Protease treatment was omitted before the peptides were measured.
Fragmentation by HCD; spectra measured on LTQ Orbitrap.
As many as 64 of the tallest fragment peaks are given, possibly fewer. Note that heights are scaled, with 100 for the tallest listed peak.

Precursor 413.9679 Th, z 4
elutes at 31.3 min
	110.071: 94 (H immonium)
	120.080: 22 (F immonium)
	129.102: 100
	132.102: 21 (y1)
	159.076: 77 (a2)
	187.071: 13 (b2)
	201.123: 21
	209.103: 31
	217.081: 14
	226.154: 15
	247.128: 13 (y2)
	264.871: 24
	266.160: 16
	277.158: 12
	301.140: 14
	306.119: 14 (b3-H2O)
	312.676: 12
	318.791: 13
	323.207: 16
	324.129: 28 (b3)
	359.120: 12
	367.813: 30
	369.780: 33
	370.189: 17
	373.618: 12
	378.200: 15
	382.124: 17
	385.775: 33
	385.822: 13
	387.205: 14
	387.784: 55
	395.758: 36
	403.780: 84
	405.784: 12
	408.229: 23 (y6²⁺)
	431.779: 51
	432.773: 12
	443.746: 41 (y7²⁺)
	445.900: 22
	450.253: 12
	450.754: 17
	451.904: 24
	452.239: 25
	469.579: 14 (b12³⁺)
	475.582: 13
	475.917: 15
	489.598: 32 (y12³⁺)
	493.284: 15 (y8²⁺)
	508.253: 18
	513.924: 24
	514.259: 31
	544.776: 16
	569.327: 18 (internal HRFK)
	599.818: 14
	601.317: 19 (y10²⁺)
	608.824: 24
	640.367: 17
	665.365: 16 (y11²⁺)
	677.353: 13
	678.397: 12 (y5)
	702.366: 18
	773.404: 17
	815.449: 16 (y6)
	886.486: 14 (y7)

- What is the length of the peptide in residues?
  Residue count: 14.

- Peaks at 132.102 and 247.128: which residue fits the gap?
  The residue matching the gap of 115.026 is aspartate (D), residue mass 115.027.

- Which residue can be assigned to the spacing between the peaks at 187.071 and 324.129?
  The residue mass of histidine (H) is 137.059, which matches the gap of 137.058.

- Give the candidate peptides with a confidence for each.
  DAHKSEVAHRFKDL
Match probability: 99%

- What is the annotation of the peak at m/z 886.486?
  m/z 886.486 corresponds to y7, i.e. the last 7 residues (AHRFKDL), charge 1+.